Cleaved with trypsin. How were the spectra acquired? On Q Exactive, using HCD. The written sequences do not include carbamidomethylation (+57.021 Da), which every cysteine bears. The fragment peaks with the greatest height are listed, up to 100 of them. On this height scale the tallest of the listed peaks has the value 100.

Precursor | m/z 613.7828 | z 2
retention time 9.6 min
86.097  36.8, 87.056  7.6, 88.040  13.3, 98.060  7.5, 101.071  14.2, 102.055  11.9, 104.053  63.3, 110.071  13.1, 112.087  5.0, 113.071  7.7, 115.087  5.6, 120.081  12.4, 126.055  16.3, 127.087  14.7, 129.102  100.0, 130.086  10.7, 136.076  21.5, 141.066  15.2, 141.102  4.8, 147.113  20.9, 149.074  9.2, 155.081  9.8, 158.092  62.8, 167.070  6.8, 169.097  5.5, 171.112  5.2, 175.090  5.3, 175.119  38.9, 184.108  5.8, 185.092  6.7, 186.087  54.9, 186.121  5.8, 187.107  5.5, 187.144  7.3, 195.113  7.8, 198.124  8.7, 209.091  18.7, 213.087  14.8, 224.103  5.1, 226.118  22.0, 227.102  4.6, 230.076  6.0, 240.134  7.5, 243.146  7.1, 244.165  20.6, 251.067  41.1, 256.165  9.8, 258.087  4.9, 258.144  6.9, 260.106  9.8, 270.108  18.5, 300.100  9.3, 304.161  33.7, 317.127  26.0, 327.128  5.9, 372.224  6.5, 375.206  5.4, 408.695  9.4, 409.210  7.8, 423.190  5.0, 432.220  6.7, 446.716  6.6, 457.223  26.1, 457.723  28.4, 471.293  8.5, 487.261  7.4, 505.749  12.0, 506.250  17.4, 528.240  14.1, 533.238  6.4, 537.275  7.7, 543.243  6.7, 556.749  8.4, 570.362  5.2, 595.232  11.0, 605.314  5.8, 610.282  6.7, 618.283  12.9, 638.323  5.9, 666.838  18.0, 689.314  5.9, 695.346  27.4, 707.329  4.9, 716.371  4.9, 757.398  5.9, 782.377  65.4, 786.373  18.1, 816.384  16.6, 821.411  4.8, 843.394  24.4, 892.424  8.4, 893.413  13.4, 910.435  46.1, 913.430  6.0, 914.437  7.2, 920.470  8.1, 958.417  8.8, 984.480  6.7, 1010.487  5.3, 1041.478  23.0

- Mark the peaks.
  175.119 y1 | 537.275 y4 | 638.323 y5 | 695.346 y6 | 782.377 y7 | 910.435 y8 | 1041.478 y9 | 186.087 b2 | 317.127 b3 | 892.424 y8-H2O | 893.413 y8-NH3 | 446.716 y8-H2O++ | 300.100 b3-NH3 | 87.056 a1 | 158.092 a2 | 101.071 imm Q | 104.053 imm M | 112.087 imm R-NH3 | 120.081 imm F

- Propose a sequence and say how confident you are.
  NAMQSGTQSFR
How sure: 0.99
Other contenders: -

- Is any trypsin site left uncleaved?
  None were missed.